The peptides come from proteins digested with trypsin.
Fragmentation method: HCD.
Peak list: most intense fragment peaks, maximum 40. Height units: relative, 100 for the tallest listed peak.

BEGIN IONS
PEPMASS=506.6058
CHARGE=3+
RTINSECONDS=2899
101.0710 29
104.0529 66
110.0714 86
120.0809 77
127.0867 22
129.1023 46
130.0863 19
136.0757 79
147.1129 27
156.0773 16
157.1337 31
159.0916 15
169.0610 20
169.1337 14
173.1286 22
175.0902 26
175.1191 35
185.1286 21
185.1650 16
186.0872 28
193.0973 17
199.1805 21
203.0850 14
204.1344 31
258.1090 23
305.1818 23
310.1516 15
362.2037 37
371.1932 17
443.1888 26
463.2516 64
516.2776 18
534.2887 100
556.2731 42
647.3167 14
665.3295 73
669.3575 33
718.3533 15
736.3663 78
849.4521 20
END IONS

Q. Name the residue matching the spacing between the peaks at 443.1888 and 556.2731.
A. gap=113.0843; residue=leucine or isoleucine (L/I); residue mass=113.0841

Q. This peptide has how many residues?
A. Length: 15 residues.

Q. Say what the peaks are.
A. 147.11 [y1 +K], 204.13 [y2 +G], 305.18 [y3 +T], 362.20 [y4 +G], 463.25 [y5 +T], 534.29 [y6 +A], 665.33 [y7 +M], 736.37 [y8 +A], 849.45 [y9 +L], 186.09 [b2 +GQ], 443.19 [b4 +QE], 556.27 [b5 +I], 669.36 [b6 +L], 129.10 [y1-H2O], 130.09 [y1-NH3], 516.28 [y6-H2O], 647.32 [y7-H2O], 718.35 [y8-H2O], 169.06 [b2-NH3], 157.13 [internal-LA-CO], 175.09 [internal-AM-CO], 185.13 [internal-LA], 203.09 [internal-AM], 258.11 [internal-QE], 371.19 [internal-QEI], 101.07 [imm. Q], 104.05 [imm. M]

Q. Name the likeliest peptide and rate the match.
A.
1. GQQEILLAMATGTGK - almost certain, 99%

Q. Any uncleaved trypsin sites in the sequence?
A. There are none.

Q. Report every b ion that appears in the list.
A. b2, b4, b5 and b6.

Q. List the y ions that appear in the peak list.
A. y1, y2, y3, y4, y5, y6, y7, y8 and y9.